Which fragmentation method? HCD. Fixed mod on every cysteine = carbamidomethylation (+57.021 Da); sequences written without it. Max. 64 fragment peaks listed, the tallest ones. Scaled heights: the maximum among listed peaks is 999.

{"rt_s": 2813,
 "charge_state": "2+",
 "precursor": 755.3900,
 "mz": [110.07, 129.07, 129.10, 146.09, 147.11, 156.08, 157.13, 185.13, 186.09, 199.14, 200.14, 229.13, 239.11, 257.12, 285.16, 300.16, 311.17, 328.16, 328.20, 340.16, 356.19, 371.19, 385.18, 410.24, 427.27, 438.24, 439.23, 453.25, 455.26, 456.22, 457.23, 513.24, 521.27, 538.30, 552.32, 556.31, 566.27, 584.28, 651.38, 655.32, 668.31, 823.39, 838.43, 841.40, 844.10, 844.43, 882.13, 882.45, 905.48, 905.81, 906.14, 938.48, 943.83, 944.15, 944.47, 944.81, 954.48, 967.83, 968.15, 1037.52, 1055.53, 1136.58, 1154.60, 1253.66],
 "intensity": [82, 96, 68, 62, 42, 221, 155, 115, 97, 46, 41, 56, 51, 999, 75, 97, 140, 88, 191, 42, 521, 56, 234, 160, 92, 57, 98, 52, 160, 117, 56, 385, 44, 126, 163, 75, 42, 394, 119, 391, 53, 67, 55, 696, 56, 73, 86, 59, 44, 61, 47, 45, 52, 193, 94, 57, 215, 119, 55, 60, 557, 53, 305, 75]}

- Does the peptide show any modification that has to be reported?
  No reportable modification.

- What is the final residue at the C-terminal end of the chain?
  Histidine, written H.

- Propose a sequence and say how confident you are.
    AGQVVTIWAAGAGATH (90%)

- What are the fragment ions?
  110.07 imm. H
129.07 b2
156.08 y1
186.09 internal GQ
199.14 internal VV
229.13 a3
239.11 b3-H2O
257.12 b3
285.16 internal GQV
328.16 y3
328.20 a4
356.19 b4
385.18 y4
427.27 a5
438.24 b5-NH3
455.26 b5
456.22 y5
513.24 y6
538.30 b6-H2O
556.31 b6
566.27 y7-H2O
584.28 y7
651.38 b7-H2O
655.32 y8
823.39 y9-H2O
841.40 y9
954.48 y10
1037.52 y11-H2O
1055.53 y11
1136.58 y12-H2O
1154.60 y12
1253.66 b14

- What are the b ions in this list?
  b2, b3, b4, b5, b6 and b14.

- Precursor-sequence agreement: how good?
  Referenced to the computed m/z of 755.3941, the error is -5.4 ppm.